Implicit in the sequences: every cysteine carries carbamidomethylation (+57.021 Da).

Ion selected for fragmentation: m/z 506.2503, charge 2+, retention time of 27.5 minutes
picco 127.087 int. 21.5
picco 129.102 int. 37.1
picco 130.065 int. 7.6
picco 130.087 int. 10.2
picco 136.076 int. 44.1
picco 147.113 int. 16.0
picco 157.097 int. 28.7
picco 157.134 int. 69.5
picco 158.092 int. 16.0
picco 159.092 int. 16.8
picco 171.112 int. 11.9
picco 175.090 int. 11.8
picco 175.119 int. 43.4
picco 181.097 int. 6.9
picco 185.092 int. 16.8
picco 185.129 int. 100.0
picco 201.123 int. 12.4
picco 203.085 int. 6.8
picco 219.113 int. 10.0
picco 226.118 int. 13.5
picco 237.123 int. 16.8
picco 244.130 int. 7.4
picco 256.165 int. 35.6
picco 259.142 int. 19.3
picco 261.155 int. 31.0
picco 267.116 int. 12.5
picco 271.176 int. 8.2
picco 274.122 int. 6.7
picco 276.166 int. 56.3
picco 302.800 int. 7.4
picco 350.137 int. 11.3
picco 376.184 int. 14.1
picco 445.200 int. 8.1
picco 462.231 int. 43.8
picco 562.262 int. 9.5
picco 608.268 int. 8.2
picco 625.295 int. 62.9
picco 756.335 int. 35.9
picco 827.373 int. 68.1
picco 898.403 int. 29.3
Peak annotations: {"175.119": "y1 +R", "276.166": "y2 +T", "462.231": "y4 +GE", "625.295": "y5 +Y", "756.335": "y6 +M", "827.373": "y7 +A", "898.403": "y8 +A", "185.129": "b2 +LA", "256.165": "b3 +A", "158.092": "y1-NH3", "259.142": "y2-NH3", "445.200": "y4-NH3", "608.268": "y5-NH3", "157.134": "a2", "175.090": "AM-CO internal", "203.085": "AM internal", "274.122": "AAM internal", "350.137": "YGE internal", "136.076": "Imm-Y"}
Peptide: LAAMYGETR
Confidence: very strong
Not ruled out: n/a
Mods: none
Formula: C43H70N12O14S
Precursor error: +0.5 ppm
Matched intensity: 68%
Cleavages seen: 7 of 8
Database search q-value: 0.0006
Peptide ends: one end was not made by the enzyme

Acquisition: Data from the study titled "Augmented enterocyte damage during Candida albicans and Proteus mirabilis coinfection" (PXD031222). The study covers Candida albicans and Proteus mirabilis HI4320. Sample details: strain: HI4320; medium: KBM cell culture medium; treatment: none (unconditioned medium); time: 5 h. The proteins had been digested by trypsin. The measurements were made on Q Exactive HF.